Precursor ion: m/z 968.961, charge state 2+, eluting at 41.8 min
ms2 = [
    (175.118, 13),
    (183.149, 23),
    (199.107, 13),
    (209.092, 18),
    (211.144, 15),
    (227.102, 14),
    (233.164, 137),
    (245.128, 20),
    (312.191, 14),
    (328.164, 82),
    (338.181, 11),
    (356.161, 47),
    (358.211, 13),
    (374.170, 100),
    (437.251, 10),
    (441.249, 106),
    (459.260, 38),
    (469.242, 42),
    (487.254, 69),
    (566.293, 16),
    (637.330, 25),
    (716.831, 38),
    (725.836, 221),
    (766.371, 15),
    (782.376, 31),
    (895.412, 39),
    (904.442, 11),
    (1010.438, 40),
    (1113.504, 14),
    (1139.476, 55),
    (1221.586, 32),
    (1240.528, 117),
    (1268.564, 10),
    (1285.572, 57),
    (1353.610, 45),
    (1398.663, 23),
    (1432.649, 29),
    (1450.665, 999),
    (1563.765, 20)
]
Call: EPFIPLTEDEEAEVYR - firm, 99%
Calculated mass: 1935.9102 Da; Intensity explained: 82%; Order not shown by the fragments: none
Annotation: 1450.665 is y12; 725.836 is y12^2; 1240.528 is y10; 374.170 is b3; 487.254 is b4; 1139.476 is y9; 356.161 is b3-18; 1353.610 is y11; 469.242 is b4-18; 1010.438 is y8; 895.412 is y7; 459.260 is a4; 716.831 is y12-18^2; 782.376 is y13^2; 1432.649 is y12-18; 637.330 is y5; 183.149 is int IP-28; 245.128 is int PF; 209.092 is b2-18; 566.293 is y4; 211.144 is int IP; 766.371 is y6; 312.191 is int PLT; 227.102 is b2; 175.118 is y1; 358.211 is int PFI; 199.107 is a2; 338.181 is y2; 904.442 is y15^2; 437.251 is y3

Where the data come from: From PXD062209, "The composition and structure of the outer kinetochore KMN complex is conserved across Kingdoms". Sample source (organism): Arabidopsis thaliana. The sample: material: cell suspension culture; extract: GSrhino affinity purification, on-bead digest. Proteolytic enzyme: trypsin. Instrument used: Q Exactive.